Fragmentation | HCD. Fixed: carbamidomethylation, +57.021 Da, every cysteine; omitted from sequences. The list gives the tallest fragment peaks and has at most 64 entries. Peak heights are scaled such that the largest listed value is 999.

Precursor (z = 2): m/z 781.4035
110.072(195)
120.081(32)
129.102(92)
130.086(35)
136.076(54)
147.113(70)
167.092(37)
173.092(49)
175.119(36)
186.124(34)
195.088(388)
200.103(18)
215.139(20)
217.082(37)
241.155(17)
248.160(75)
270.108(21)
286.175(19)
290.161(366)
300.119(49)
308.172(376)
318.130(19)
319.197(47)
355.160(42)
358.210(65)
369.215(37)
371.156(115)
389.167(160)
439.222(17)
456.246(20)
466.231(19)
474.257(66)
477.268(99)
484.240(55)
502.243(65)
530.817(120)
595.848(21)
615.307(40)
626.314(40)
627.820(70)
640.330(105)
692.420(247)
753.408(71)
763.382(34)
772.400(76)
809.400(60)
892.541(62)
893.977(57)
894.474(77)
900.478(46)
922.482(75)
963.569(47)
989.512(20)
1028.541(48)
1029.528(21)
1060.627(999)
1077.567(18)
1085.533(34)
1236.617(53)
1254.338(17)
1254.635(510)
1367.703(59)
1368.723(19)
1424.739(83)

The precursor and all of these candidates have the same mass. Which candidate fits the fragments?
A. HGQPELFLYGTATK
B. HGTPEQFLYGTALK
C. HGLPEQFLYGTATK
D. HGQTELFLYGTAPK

Candidate C. Count the b and y ions that match: 13 for A, 4 for B, 16 for C and 4 for D.

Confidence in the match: secure
Annotation:
110.072: imm(H)
120.081: imm(F)
129.102: y1-H2O
130.086: y1-NH3
136.076: imm(Y)
147.113: y1
167.092: a2
173.092: int. TA
195.088: b2
248.160: y2
290.161: b3-H2O
308.172: b3
319.197: y3
355.160: int. PEQ
477.268: y5
627.820: y11++
640.330: y6
753.408: y7
772.400: precursor-H2O++
809.400: b7
900.478: y8
922.482: b8
1028.541: y9
1085.533: b9
1236.617: y11-H2O
1254.635: y11
1424.739: y13